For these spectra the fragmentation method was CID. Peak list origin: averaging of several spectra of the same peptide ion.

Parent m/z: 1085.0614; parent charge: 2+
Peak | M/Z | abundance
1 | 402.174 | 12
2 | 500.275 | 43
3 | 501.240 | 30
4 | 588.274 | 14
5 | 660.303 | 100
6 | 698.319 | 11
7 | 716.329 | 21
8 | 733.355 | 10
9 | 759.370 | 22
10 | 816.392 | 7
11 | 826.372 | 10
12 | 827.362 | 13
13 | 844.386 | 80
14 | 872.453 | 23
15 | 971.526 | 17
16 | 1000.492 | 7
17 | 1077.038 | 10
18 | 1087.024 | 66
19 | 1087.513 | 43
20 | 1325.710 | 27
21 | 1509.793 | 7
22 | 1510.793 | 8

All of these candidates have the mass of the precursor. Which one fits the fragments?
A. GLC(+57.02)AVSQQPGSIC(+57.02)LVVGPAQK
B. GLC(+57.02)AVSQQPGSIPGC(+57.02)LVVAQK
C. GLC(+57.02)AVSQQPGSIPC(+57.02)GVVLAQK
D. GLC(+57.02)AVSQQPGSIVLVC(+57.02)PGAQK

Candidate D: GLC(+57.02)AVSQQPGSIVLVC(+57.02)PGAQK. b and y ions with a match: 8 for A, 7 for B, 7 for C and 12 for D.

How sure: 99%
Labelled peaks:
b4+: 402.174
y5+: 500.275
b5+: 501.240
b6+: 588.274
y6+: 660.303
b7-H2O+: 698.319
b7+: 716.329
y7+: 759.370
a8+: 816.392
b8-H2O+: 826.372
b8-NH3+: 827.362
b8+: 844.386
y8+: 872.453
y9+: 971.526
y13+: 1325.710
b15+: 1509.793
b15+ isotope: 1510.793